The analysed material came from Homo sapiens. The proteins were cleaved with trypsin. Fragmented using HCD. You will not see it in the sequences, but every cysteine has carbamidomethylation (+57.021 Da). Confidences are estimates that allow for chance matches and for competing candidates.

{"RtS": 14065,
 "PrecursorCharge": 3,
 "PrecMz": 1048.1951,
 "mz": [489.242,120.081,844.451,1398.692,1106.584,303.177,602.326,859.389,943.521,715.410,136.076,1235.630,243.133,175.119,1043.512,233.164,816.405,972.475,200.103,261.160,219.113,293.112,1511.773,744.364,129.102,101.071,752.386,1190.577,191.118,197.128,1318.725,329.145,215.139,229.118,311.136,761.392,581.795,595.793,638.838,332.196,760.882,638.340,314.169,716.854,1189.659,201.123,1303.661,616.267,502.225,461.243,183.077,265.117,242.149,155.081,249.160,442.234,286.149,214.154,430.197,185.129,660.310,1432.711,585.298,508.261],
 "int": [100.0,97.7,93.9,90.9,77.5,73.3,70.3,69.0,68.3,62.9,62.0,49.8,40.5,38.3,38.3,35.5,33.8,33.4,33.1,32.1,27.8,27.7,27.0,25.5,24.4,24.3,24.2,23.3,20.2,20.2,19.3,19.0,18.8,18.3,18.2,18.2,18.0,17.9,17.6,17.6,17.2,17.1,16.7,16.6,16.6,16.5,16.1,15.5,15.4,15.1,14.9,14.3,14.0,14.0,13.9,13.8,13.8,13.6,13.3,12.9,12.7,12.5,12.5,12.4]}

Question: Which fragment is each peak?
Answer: 101.071 imm Q | 120.081 imm F | 136.076 imm Y | 175.119 y1 | 185.129 int IA | 191.118 int AF-CO | 200.103 int AQ | 201.123 int DI-CO | 214.154 int QI-CO | 215.139 int LE-CO | 219.113 int AF | 229.118 int DI | 233.164 int FL-CO | 242.149 int QI | 243.133 int LE | 261.160 int FL | 265.117 int YE-CO | 286.149 y2-NH3 | 293.112 int YE | 303.177 y2 | 311.136 int EAQ-H2O | 314.169 int LEA | 329.145 int EAQ | 332.196 int IAF | 430.197 b7 2+ | 461.243 int AFLE | 489.242 y4 | 502.225 b4 | 585.298 y5-NH3 | 595.793 b10 2+ | 602.326 y5 | 616.267 b5 | 715.410 y6 | 716.854 b12 2+ | 744.364 b6 | 816.405 b14 2+ | 844.451 y7 | 859.389 b7 | 943.521 y8 | 972.475 b8 | 1043.512 b9 | 1106.584 y9 | 1190.577 b10 | 1235.630 y10 | 1303.661 b11 | 1398.692 y11 | 1432.711 b12 | 1511.773 y12

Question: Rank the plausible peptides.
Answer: DTERNKDIAFLEAQIYEYVEILGEQR 99%

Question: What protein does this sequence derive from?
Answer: Splicing factor 3A subunit 3 (SF3A3, Q12874), residues 313 to 338.